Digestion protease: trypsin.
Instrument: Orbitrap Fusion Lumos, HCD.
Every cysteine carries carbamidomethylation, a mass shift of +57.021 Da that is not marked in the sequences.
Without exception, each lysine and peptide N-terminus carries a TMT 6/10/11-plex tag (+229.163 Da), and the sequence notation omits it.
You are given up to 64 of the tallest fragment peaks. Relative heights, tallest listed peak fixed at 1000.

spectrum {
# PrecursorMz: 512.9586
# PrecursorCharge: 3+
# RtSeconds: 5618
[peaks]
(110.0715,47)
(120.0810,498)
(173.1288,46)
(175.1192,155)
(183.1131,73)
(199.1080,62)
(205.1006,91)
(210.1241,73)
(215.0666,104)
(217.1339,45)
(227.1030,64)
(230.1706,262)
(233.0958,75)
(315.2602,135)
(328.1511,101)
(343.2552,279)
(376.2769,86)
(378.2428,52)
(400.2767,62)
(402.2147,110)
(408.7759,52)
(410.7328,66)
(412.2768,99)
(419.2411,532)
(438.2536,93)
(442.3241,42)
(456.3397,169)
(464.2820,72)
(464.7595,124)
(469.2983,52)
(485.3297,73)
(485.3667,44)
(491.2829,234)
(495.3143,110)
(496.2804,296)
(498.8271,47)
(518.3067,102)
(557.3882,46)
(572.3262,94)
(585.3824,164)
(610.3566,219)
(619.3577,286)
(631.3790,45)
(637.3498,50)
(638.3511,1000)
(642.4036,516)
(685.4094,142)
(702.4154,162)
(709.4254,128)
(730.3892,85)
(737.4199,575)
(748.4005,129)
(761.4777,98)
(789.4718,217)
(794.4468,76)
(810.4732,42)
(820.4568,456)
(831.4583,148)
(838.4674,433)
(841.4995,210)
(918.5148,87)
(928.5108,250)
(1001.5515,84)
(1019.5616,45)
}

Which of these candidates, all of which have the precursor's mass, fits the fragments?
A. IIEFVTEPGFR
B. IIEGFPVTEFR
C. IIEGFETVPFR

The answer is C. Matches among the b and y ions: 4 for A, 7 for B and 13 for C.

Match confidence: almost certain
What each peak is: 419.2411 (y3); 642.4036 (b4); 120.0810 (immonium F); 619.3577 (y5); 343.2552 (b1); 230.1706 (whole tag); 789.4718 (b5); 456.3397 (b2); 585.3824 (b3); 175.1192 (y1); 315.2602 (a1); 748.4005 (y6); 402.2147 (y3-NH3); 518.3067 (y4); 761.4777 (a5); 918.5148 (b6); 730.3892 (y6-H2O); 1001.5515 (b7-H2O); 210.1241 (y3^2+); 557.3882 (a3); 1019.5616 (b7)